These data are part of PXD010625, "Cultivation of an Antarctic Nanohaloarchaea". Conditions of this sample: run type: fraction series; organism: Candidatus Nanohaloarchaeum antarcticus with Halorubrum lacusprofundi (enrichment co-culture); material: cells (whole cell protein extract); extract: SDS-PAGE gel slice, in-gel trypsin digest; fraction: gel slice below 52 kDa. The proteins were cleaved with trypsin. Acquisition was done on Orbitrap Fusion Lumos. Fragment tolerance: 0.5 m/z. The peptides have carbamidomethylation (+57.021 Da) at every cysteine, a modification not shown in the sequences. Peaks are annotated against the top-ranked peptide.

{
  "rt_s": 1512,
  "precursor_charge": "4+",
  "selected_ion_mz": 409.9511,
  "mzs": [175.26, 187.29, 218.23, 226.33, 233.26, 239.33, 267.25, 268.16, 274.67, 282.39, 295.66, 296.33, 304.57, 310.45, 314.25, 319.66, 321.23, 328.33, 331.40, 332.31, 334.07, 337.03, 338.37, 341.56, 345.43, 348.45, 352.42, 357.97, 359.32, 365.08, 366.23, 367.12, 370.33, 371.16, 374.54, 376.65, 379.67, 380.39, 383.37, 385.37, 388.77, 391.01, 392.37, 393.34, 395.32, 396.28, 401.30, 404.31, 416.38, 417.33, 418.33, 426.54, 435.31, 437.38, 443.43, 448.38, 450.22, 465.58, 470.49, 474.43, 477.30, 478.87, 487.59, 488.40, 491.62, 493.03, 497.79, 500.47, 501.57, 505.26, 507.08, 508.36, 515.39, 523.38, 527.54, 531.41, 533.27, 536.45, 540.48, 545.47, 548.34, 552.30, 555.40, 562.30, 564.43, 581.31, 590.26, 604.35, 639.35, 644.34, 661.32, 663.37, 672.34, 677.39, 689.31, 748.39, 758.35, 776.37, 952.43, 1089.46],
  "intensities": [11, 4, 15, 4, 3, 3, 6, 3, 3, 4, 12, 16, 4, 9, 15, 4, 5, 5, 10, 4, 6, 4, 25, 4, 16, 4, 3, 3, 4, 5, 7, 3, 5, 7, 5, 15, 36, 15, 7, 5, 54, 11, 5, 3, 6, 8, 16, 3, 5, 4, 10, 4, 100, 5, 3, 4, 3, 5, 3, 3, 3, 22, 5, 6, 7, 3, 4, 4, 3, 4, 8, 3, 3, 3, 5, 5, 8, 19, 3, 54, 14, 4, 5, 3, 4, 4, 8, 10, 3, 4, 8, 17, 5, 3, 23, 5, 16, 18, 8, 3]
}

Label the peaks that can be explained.
175.26 = y1, 218.23 = y3^2+, 295.66 = b6^2+, 338.37 = y2, 345.43 = b7^2+, 379.67 = b8-H2O^2+, 388.77 = b8^2+, 418.33 = y3-NH3, 435.31 = y3, 478.87 = b10-H2O^2+, 533.27 = b5, 536.45 = b11-H2O^2+, 545.47 = b11^2+, 548.34 = y4, 590.26 = b6, 663.37 = y5, 689.31 = b7, 758.35 = b8-H2O, 776.37 = b8, 1089.46 = b11

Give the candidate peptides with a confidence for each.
{"HGSNHGVSPTDLPYR": "very strong"}

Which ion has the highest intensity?
That's y3 at m/z 435.31, in other words the last 3 residues (PYR), charge 1+.